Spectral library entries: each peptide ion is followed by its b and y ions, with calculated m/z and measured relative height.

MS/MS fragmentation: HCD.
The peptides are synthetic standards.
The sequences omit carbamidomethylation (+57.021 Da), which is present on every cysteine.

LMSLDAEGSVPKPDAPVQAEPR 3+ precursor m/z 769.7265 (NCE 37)
(175.119 18)(y1)  (245.132 38)(b2)  (272.172 67)(y2)  (332.164 23)(b3)
(398.719 3)(y7²⁺)  (401.214 4)(y3)  (434.238 3)(y8²⁺)  (472.251 9)(y4)
(540.278 20)(y10²⁺)  (560.275 2)(b5)  (600.310 10)(y5)  (604.325 10)(y11²⁺)
(652.852 15)(y12²⁺)  (699.378 3)(y6)  (702.386 3)(y13²⁺)  (774.412 7)(y15²⁺)
(796.431 40)(y7)  (838.934 3)(y16²⁺)  (867.468 82)(y8)  (874.452 5)(y17²⁺)
(931.966 4)(y18²⁺)  (982.495 10)(y9)  (988.508 2)(y19²⁺)  (1032.024 7)(y20²⁺)
(1079.548 100)(y10)  (1207.643 7)(y11)  (1304.696 96)(y12)  (1403.764 4)(y13)
(1547.818 4)(y15)

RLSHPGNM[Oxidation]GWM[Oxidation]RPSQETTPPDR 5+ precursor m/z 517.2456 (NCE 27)
(175.119 10)(y1)  (242.629 45)(y4²⁺)  (293.153 6)(y5²⁺)  (381.704 3)(b7²⁺)
(384.850 3)(b10³⁺)  (387.199 33)(y3)  (455.222 4)(b8²⁺)  (483.732 8)(b9²⁺)
(484.251 100)(y4)  (485.896 4)(b12³⁺)  (494.283 26)(b4)  (518.247 81)(b13³⁺)
(547.258 10)(b14³⁺)  (585.299 19)(y5)  (589.944 25)(b15³⁺)  (632.958 41)(b16³⁺)
(666.641 17)(b17³⁺)  (686.347 6)(y6)  (700.323 3)(b18³⁺)  (948.933 3)(b16²⁺)

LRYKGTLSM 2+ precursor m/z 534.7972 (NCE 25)
(150.058 30)(y1)  (237.090 92)(y2)  (270.192 12)(b2)  (350.174 13)(y3)
(416.756 100)(b7²⁺)  (433.256 6)(b3)  (460.272 86)(b8²⁺)  (561.351 29)(b4)
(618.372 9)(b5)  (719.420 25)(b6)  (799.402 10)(y7)  (832.504 82)(b7)
(919.536 13)(b8)

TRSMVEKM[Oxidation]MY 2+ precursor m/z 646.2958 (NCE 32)
(182.081 8)(y1)  (258.156 3)(b2)  (313.122 14)(y2)  (345.188 1)(b3)
(416.721 1)(b7²⁺)  (460.157 9)(y3)  (476.229 4)(b4)  (490.239 15)(b8²⁺)
(555.759 13)(b9²⁺)  (575.297 20)(b5)  (588.252 3)(y4)  (704.340 38)(b6)
(717.295 2)(y5)  (832.435 100)(b7)  (979.470 7)(b8)  (1034.436 1)(y8)

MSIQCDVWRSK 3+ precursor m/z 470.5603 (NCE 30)
(147.113 3)(y1)  (219.080 15)(b2)  (234.145 6)(y2)  (288.666 2)(y4²⁺)
(332.164 1)(b3)  (338.200 8)(y5²⁺)  (390.246 14)(y3)  (395.714 2)(y6²⁺)
(460.222 3)(b4)  (475.729 16)(y7²⁺)  (539.759 42)(y8²⁺)  (576.325 38)(y4)
(596.301 37)(y9²⁺)  (639.817 100)(y10²⁺)  (675.394 20)(y5)  (735.280 2)(b6)
(790.421 21)(y6)  (950.451 46)(y7)  (1078.510 21)(y8)

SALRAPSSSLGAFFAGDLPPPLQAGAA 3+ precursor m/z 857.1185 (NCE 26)
(161.092 7)(y2)  (289.151 10)(y4)  (417.209 5)(y5)  (428.262 5)(b4)
(499.299 8)(b5)  (514.280 14)(b11²⁺)  (549.799 23)(b12²⁺)  (623.333 32)(b13²⁺)
(627.346 5)(y7)  (683.383 9)(b7)  (696.867 26)(b14²⁺)  (724.399 16)(y8)
(732.386 47)(b15²⁺)  (818.410 27)(b17²⁺)  (821.452 100)(y9)  (874.952 19)(b18²⁺)
(970.532 9)(b10)  (1027.553 5)(b11)  (1077.073 4)(b22²⁺)  (1098.590 21)(b12)
(1176.621 4)(b24²⁺)  (1177.621 4)(y13)  (1245.659 19)(b13)  (1392.727 4)(b14)
(1635.812 4)(b17)  (1748.897 9)(b18)

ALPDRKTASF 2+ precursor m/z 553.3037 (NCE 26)
(166.086 1)(y1)  (185.128 2)(b2)  (253.118 1)(y2)  (324.155 1)(y3)
(355.203 1)(y6²⁺)  (391.730 1)(b7²⁺)  (397.208 1)(b4)  (425.203 1)(y4)
(427.248 1)(b8²⁺)  (461.243 22)(y8²⁺)  (470.764 1)(b9²⁺)  (517.785 1)(y9²⁺)
(553.298 100)(y5)  (553.309 100)(b5)  (681.404 1)(b6)  (709.399 1)(y6)
(782.452 1)(b7)  (824.426 1)(y7)  (853.489 1)(b8)  (921.479 5)(y8)
(940.521 1)(b9)

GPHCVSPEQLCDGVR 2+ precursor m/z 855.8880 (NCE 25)
(292.140 13)(b3)  (331.209 14)(y3)  (452.171 4)(b4)  (551.240 20)(b5)
(638.271 15)(b6)  (778.851 100)(y13²⁺)  (827.377 4)(y14²⁺)  (1073.504 30)(y9)
(1160.536 37)(y10)  (1259.605 17)(y11)  (1380.567 4)(b12)  (1419.635 14)(y12)

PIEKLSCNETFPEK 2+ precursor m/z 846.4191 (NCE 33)
(147.113 12)(y1)  (211.144 26)(b2)  (276.155 7)(y2)  (340.187 28)(b3)
(373.208 100)(y3)  (468.282 19)(b4)  (520.277 19)(y4)  (536.261 1)(b9²⁺)
(581.366 18)(b5)  (586.784 3)(b10²⁺)  (621.324 9)(y5)  (660.319 1)(b11²⁺)
(668.398 5)(b6)  (676.829 14)(y11²⁺)  (741.351 16)(y12²⁺)  (750.367 4)(y6)
(797.893 7)(y13²⁺)  (828.428 2)(b7)  (864.410 5)(y7)  (942.471 3)(b8)
(1024.440 11)(y8)  (1071.514 5)(b9)  (1111.472 47)(y9)  (1172.562 6)(b10)
(1224.557 33)(y10)  (1319.630 19)(b11)  (1352.651 14)(y11)  (1481.694 15)(y12)
(1545.725 1)(b13)  (1594.778 2)(y13)

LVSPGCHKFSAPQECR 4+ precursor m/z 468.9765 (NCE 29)
(175.119 6)(y1)  (213.160 36)(b2)  (300.192 6)(b3)  (335.150 26)(y2)
(345.155 100)(y5²⁺)  (380.674 5)(y6²⁺)  (464.192 44)(y3)  (473.880 2)(y11³⁺)
(492.887 6)(y12³⁺)  (525.238 60)(y13³⁺)  (554.249 57)(y14³⁺)  (561.772 5)(y9²⁺)
(587.272 2)(y15³⁺)  (592.251 30)(y4)  (592.798 2)(b11²⁺)  (630.301 6)(y10²⁺)
(689.304 69)(y5)  (710.316 7)(y11²⁺)  (738.827 24)(y12²⁺)  (760.341 8)(y6)
(787.354 26)(y13²⁺)  (830.870 4)(y14²⁺)  (847.373 15)(y7)  (994.441 8)(y8)

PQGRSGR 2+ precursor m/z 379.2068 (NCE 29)
(175.119 100)(y1)  (226.119 80)(b2)  (266.651 37)(y5²⁺)  (319.172 40)(y3)
(330.680 66)(y6²⁺)  (439.241 14)(b4)  (532.295 52)(y5)  (583.295 43)(b6)
(660.354 38)(y6)

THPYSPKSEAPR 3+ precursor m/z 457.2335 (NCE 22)
(175.119 1)(y1)  (239.114 31)(b2)  (272.172 1)(y2)  (280.145 1)(y5²⁺)
(336.167 1)(b3)  (342.161 1)(b6²⁺)  (343.209 1)(y3)  (344.193 1)(y6²⁺)
(392.719 1)(y7²⁺)  (406.208 1)(b7²⁺)  (436.235 3)(y8²⁺)  (449.725 1)(b8²⁺)
(472.251 1)(y4)  (499.230 1)(b4)  (514.246 1)(b9²⁺)  (517.767 1)(y9²⁺)
(549.764 1)(b10²⁺)  (559.283 4)(y5)  (566.293 100)(y10²⁺)  (586.262 1)(b5)
(634.823 1)(y11²⁺)  (683.315 1)(b6)  (687.378 1)(y6)  (784.431 2)(y7)
(811.410 1)(b7)  (871.463 1)(y8)  (1034.526 1)(y9)

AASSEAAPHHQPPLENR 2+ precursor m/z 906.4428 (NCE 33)
(175.119 6)(y1)  (289.162 14)(y2)  (418.204 4)(y3)  (446.188 3)(b5)
(495.759 7)(y8²⁺)  (517.225 9)(b6)  (564.289 6)(y9²⁺)  (588.262 6)(b7)
(612.815 35)(y10²⁺)  (628.341 5)(y5)  (648.334 9)(y11²⁺)  (683.852 10)(y12²⁺)
(725.394 100)(y6)  (748.374 2)(y13²⁺)  (791.890 3)(y14²⁺)  (822.374 12)(b9)
(835.406 8)(y15²⁺)  (853.453 20)(y7)  (959.433 17)(b10)  (990.512 23)(y8)
(1087.492 48)(b11)  (1127.570 7)(y9)  (1224.623 44)(y10)  (1295.660 6)(y11)
(1366.698 5)(y12)  (1523.724 2)(b15)

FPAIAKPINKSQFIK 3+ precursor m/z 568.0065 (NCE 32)
(147.113 18)(y1)  (204.136 1)(y3²⁺)  (245.128 21)(b2)  (260.197 6)(y2)
(316.166 14)(b3)  (363.221 1)(b7²⁺)  (375.729 2)(y6²⁺)  (407.265 3)(y3)
(429.250 3)(b4)  (432.751 4)(y7²⁺)  (500.287 2)(b5)  (535.324 2)(y4)
(537.819 25)(y9²⁺)  (540.832 1)(b10²⁺)  (601.866 16)(y10²⁺)  (622.356 14)(y5)
(628.382 2)(b6)  (637.385 32)(y11²⁺)  (648.377 7)(b12²⁺)  (693.927 49)(y12²⁺)
(729.446 100)(y13²⁺)  (750.451 8)(y6)  (777.972 30)(y14²⁺)  (838.519 1)(b8)
(864.494 13)(y7)  (977.578 4)(y8)  (1074.631 55)(y9)  (1202.726 3)(y10)
(1273.763 3)(y11)